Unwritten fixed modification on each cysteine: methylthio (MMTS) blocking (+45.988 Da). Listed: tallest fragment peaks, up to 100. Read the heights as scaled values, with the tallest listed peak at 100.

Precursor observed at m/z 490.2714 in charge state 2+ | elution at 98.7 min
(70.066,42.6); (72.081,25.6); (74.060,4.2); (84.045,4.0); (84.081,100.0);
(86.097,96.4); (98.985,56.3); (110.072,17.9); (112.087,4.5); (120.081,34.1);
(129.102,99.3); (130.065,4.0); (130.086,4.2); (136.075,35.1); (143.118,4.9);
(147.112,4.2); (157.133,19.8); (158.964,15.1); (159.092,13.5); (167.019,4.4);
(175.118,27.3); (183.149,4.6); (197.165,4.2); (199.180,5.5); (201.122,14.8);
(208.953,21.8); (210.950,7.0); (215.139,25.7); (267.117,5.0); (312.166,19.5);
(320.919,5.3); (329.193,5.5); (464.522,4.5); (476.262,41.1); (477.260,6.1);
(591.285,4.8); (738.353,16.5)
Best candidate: KLFDFPGR
Estimated confidence: confident
Modified residues: none
Share of listed intensity explained: 48%
Source protein: Protein RCC2 (RCC2, Q9P258)
Organism: Homo sapiens
Neutral mass: 978.528 Da
Cleavage: one end was not made by the enzyme
Residues the ladder does not order: K1-L2, P6-G7
Ions assigned: 70.066 immonium P, 84.081 immonium K-NH3, 86.097 immonium L/I, 112.087 immonium R-NH3, 120.081 immonium F, 175.118 y1, 312.166 y3-NH3, 329.193 y3, 476.262 y4, 591.285 y5, 738.353 y6

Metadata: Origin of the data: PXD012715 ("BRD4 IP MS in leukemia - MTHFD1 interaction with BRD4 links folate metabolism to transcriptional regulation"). Species of origin: Homo sapiens. Recorded for this sample: material: nuclear extract of leukemia cells; treatment: anti-BRD4 pull-down; extract: BRD4 immunopurification, on-bead digest. The peptides result from digestion with trypsin. Acquisition details: instrument Q Exactive, fragmentation HCD.